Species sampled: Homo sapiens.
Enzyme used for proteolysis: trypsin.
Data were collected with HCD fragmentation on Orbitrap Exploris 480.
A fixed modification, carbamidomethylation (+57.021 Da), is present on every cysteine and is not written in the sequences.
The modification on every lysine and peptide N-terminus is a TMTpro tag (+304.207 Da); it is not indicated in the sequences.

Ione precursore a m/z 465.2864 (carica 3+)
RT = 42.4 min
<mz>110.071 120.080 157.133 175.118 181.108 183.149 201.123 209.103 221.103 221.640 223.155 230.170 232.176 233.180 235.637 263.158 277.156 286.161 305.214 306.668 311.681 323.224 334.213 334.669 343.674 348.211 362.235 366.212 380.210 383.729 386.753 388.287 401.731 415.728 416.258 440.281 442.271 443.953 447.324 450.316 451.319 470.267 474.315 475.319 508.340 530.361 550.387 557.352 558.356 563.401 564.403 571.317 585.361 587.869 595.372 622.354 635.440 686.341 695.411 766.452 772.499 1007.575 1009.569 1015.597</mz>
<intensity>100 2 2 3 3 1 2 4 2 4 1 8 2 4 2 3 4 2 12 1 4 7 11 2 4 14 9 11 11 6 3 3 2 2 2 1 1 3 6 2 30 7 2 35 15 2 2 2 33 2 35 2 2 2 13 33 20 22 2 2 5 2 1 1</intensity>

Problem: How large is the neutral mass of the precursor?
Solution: M = (m/z − 1.00728) × 3 = 1392.837 Da.

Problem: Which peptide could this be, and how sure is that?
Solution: GLM[Oxidation]HALK
Posterior probability: 0.99
Close rivals: none

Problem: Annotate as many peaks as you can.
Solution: 451.319 y1 | 564.403 y2 | 635.440 y3 | 772.499 y4 | 386.753 y4++ | 362.235 b1 | 475.319 b2 | 622.354 b3 | 380.210 b4++ | 415.728 b5++ | 1015.597 y6-NH3 | 558.356 b3-CH4SO | 695.411 b4-CH4SO | 766.452 b5-CH4SO | 447.324 a2 | 443.953 parent-CH4SO+++ | 181.108 int. HA-CO | 209.103 int. HA | 110.071 Imm-H | 305.214 cleaved tag

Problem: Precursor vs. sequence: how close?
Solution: The m/z calculates to 465.2876, so the error is -2.5 ppm.

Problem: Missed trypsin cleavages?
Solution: None were missed.

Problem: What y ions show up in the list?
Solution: y1, y2, y3 and y4.